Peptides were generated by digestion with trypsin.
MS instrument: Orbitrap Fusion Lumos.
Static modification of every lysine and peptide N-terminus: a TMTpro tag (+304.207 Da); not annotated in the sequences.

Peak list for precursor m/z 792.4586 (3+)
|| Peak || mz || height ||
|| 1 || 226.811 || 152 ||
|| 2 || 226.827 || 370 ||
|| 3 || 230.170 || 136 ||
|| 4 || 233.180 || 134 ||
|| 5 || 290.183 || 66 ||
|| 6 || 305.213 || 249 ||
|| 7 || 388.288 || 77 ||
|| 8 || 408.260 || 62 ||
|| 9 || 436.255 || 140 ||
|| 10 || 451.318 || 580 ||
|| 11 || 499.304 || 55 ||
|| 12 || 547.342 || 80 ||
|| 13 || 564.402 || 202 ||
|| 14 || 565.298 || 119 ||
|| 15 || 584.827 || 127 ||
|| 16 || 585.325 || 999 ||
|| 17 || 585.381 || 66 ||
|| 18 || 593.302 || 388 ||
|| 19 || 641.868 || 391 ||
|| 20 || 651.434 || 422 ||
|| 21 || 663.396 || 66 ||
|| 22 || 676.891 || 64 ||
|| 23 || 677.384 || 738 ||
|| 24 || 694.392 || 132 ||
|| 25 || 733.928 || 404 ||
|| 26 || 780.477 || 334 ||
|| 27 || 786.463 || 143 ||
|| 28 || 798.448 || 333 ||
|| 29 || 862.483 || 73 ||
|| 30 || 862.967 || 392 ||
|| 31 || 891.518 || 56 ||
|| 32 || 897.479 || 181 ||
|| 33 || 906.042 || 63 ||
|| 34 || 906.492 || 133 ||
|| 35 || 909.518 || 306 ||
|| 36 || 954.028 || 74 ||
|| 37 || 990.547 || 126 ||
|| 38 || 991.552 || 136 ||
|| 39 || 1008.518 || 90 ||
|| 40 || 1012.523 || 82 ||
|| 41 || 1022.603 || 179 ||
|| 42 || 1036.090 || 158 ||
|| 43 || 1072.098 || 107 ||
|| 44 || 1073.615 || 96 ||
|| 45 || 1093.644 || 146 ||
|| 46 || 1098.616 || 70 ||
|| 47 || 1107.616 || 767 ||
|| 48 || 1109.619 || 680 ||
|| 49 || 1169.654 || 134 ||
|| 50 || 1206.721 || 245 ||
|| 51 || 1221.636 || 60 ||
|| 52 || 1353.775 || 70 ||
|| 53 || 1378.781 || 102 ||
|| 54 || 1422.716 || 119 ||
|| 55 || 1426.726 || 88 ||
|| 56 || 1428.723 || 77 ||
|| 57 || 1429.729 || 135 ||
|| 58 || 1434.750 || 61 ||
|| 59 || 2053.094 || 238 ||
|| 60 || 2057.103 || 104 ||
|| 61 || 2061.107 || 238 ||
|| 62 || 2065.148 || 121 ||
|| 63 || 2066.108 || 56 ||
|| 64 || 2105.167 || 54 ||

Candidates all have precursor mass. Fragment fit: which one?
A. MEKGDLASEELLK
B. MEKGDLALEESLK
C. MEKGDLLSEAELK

B, namely MEKGDLALEESLK. The number of matched b and y ions is 16 for A, 22 for B and 13 for C.

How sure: very strong
Ions assigned: 585.33 = b5++, 677.38 = b7++, 451.32 = y1, 651.43 = y3, 733.93 = b8++, 862.97 = b10++, 641.87 = b6++, 780.48 = y4, 798.45 = b9++, 909.52 = y5, 305.21 = cleaved tag, 1206.72 = y8, 564.40 = y2, 897.48 = b11-H2O++, 1022.60 = y6, 1093.64 = y7, 786.46 = p-H2O+++, 436.26 = b1, 1169.65 = b5, 906.49 = b11++, 565.30 = b2, 1378.78 = y10, 954.03 = b12-H2O++, 1353.78 = b7, 906.04 = y11++, 408.26 = a1, 891.52 = y5-H2O, 499.30 = b3++